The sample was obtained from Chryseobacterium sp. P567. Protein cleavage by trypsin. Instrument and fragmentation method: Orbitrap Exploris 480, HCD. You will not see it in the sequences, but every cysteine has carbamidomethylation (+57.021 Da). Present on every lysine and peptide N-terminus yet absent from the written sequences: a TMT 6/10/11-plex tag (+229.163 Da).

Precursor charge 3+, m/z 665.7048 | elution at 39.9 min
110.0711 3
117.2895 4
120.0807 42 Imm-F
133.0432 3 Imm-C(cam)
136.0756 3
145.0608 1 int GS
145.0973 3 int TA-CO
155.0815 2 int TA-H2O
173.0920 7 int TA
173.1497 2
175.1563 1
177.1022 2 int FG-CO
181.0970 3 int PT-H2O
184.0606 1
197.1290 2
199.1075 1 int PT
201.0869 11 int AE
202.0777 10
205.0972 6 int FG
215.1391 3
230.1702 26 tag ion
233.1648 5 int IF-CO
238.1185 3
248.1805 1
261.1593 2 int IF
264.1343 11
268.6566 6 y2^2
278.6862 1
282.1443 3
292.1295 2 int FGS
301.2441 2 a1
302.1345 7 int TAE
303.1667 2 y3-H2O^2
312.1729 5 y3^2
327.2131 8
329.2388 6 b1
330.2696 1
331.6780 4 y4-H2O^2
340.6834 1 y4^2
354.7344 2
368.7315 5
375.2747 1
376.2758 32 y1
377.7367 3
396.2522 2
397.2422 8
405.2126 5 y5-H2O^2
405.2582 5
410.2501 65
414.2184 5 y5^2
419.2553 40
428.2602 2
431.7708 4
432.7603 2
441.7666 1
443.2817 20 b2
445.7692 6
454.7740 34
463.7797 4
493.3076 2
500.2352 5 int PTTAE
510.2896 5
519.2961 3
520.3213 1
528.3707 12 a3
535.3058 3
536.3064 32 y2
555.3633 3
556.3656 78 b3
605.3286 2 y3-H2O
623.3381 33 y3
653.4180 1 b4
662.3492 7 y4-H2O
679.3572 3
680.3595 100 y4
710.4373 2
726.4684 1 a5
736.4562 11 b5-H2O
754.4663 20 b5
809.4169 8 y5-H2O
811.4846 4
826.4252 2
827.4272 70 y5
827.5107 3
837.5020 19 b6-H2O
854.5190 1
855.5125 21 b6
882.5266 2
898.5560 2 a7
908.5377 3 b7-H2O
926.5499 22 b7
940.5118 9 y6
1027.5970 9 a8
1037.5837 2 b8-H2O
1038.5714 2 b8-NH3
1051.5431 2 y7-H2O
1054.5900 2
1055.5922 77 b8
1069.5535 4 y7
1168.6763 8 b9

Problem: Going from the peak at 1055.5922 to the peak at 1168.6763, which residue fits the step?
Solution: Observed 113.0841, residue mass 113.0841, matched to leucine or isoleucine (L/I).

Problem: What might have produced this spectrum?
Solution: VNLPTTAEIFGSCK
Probability correct: 99%
Alternative assignments: n/a

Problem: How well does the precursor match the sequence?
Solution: Calculated m/z 665.7044 implies an error of +0.7 ppm.

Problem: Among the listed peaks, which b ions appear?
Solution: b1, b2, b3, b4, b5, b6, b7, b8 and b9.